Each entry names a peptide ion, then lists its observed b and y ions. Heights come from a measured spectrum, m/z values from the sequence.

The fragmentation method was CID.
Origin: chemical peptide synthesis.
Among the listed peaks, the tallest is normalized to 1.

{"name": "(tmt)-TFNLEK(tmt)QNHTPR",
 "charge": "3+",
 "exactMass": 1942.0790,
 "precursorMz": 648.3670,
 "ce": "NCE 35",
 "msms": [[884.991,1.00,"b(11) 2+"],[717.411,0.64,"b(8) 2+"],[555.323,0.40,"y(7) 2+"],[785.941,0.38,"b(9) 2+"],[834.456,0.38,"b(5)"],[836.465,0.36,"b(10) 2+"],[806.941,0.32,"y(11) 2+"],[596.361,0.30,"b(6) 2+"],[660.390,0.26,"b(7) 2+"],[592.329,0.19,"b(3)"],[619.844,0.19,"y(8) 2+"],[624.321,0.19,"y(5)"],[510.278,0.17,"y(4)"],[272.172,0.15,"y(2)"],[705.413,0.15,"b(4)"],[733.407,0.15,"y(10) 2+"],[331.218,0.13,"b(1)"],[676.386,0.13,"y(9) 2+"],[478.286,0.11,"b(2)"],[752.380,0.11,"y(6)"],[373.219,0.09,"y(3)"],[376.694,0.06,"y(6) 2+"],[1109.638,0.02,"y(7)"]]}

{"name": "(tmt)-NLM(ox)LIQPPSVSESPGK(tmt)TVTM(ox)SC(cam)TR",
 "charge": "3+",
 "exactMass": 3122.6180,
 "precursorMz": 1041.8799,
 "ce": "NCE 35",
 "msms": [[1083.540,1.00,"y(18) 2+"],[958.559,0.50,"b(6)"],[785.400,0.25,"y(12) 2+"],[717.417,0.17,"b(4)"],[830.501,0.17,"b(5)"],[1147.570,0.17,"y(19) 2+"],[971.428,0.08,"y(8)"],[1204.112,0.08,"y(20) 2+"],[1260.654,0.08,"y(21) 2+"],[1334.171,0.08,"y(22) 2+"],[1482.761,0.08,"y(11)"]]}

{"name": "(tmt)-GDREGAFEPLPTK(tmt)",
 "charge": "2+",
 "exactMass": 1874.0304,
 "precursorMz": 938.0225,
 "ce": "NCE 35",
 "msms": [[737.417,1.00,"y(11) 2+"],[784.513,0.61,"y(5)"],[574.376,0.57,"y(3)"],[1091.532,0.55,"b(8)"],[1301.669,0.41,"b(10)"],[376.276,0.22,"y(1)"],[1188.683,0.16,"y(9)"],[962.489,0.13,"b(7)"],[1473.826,0.12,"y(11)"],[402.219,0.11,"b(2)"],[687.460,0.11,"y(4)"],[1499.769,0.10,"b(12)"],[558.320,0.07,"b(3)"],[913.556,0.07,"y(6)"],[651.338,0.06,"b(10) 2+"],[744.384,0.06,"b(5)"],[794.930,0.06,"y(12) 2+"],[1317.725,0.06,"y(10)"],[659.366,0.04,"y(10) 2+"],[477.323,0.03,"y(2)"],[546.270,0.03,"b(8) 2+"],[750.388,0.03,"b(12) 2+"],[815.421,0.03,"b(6)"],[1060.624,0.03,"y(7)"],[1131.661,0.03,"y(8)"],[594.796,0.02,"b(9) 2+"],[594.845,0.02,"y(9) 2+"]]}

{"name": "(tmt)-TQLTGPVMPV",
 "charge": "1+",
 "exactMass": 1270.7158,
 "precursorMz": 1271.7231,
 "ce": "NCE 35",
 "msms": [[1057.591,1.00,"b(8)"],[926.551,0.40,"b(7)"],[673.408,0.15,"b(4)"],[730.430,0.13,"b(5)"],[572.361,0.07,"b(3)"],[459.276,0.05,"b(2)"],[1154.644,0.04,"b(9)"],[827.482,0.02,"b(6)"]]}

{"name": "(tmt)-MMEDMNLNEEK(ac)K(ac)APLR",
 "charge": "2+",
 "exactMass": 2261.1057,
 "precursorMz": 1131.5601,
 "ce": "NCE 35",
 "msms": [[736.321,1.00,"b(4)"],[1526.800,0.40,"y(12)"],[796.504,0.36,"y(6)"],[925.547,0.29,"y(7)"],[981.404,0.28,"b(6)"],[621.294,0.27,"b(3)"],[1168.632,0.25,"y(9)"],[361.211,0.16,"b(1)"],[1054.589,0.16,"y(8)"],[1094.488,0.16,"b(7)"],[1281.716,0.16,"y(10)"],[1395.759,0.16,"y(11)"],[456.293,0.13,"y(4)"],[492.251,0.13,"b(2)"],[867.361,0.13,"b(5)"],[1208.531,0.12,"b(8)"],[626.398,0.11,"y(5)"],[385.256,0.10,"y(3)"],[1337.574,0.10,"b(9)"],[1641.827,0.09,"y(13)"],[1466.616,0.08,"b(10)"],[1770.869,0.05,"y(14)"],[885.938,0.04,"y(14) 2+"],[1636.722,0.04,"b(11)"],[987.962,0.03,"b(14) 2+"],[1806.827,0.03,"b(12)"],[1877.865,0.03,"b(13)"],[1901.910,0.03,"y(15)"],[641.362,0.02,"y(10) 2+"],[939.436,0.02,"b(13) 2+"],[1044.504,0.02,"b(15) 2+"],[527.798,0.01,"y(8) 2+"],[698.383,0.01,"y(11) 2+"],[818.865,0.01,"b(11) 2+"],[903.917,0.01,"b(12) 2+"],[951.458,0.01,"y(15) 2+"]]}

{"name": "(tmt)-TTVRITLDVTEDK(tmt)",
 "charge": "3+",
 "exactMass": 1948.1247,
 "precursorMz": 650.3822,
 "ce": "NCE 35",
 "msms": [[565.343,1.00,"b(8) 2+"],[631.856,0.64,"y(9) 2+"],[787.435,0.41,"b(12) 2+"],[820.461,0.36,"y(5)"],[376.276,0.31,"y(1)"],[721.393,0.15,"y(4)"],[491.303,0.12,"y(2)"],[620.345,0.10,"y(3)"],[729.922,0.09,"b(11) 2+"],[614.877,0.07,"b(9) 2+"],[344.221,0.05,"b(4) 2+"],[331.218,0.04,"b(1)"],[507.829,0.04,"b(7) 2+"],[531.334,0.04,"b(3)"],[575.314,0.04,"y(8) 2+"],[759.440,0.04,"y(11) 2+"],[935.488,0.04,"y(6)"],[665.401,0.03,"b(10) 2+"],[809.964,0.03,"y(12) 2+"],[432.266,0.02,"b(2)"],[524.790,0.02,"y(7) 2+"],[687.435,0.02,"b(4)"],[709.906,0.02,"y(10) 2+"],[901.567,0.02,"b(6)"],[1129.678,0.02,"b(8)"],[400.763,0.01,"b(5) 2+"],[1048.572,0.01,"y(7)"]]}

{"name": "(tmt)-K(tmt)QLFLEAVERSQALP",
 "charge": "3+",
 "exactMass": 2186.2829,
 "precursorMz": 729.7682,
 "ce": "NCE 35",
 "msms": [[1036.617,1.00,"b(14) 2+"],[980.075,0.68,"b(13) 2+"],[609.387,0.21,"b(6) 2+"],[644.905,0.18,"b(7) 2+"],[944.556,0.18,"b(12) 2+"],[544.865,0.12,"b(5) 2+"],[694.439,0.12,"b(8) 2+"],[414.789,0.09,"b(3) 2+"],[488.323,0.09,"b(4) 2+"],[970.532,0.09,"y(9)"],[358.247,0.06,"b(2) 2+"],[400.717,0.06,"y(7) 2+"],[587.428,0.06,"b(1)"],[671.383,0.06,"y(6)"],[680.367,0.06,"y(12) 2+"],[715.487,0.06,"b(2)"],[758.961,0.06,"b(9) 2+"],[800.426,0.03,"y(7)"],[828.571,0.03,"b(3)"],[837.011,0.03,"b(10) 2+"],[880.527,0.03,"b(11) 2+"],[899.495,0.03,"y(8)"],[1099.574,0.03,"y(10)"]]}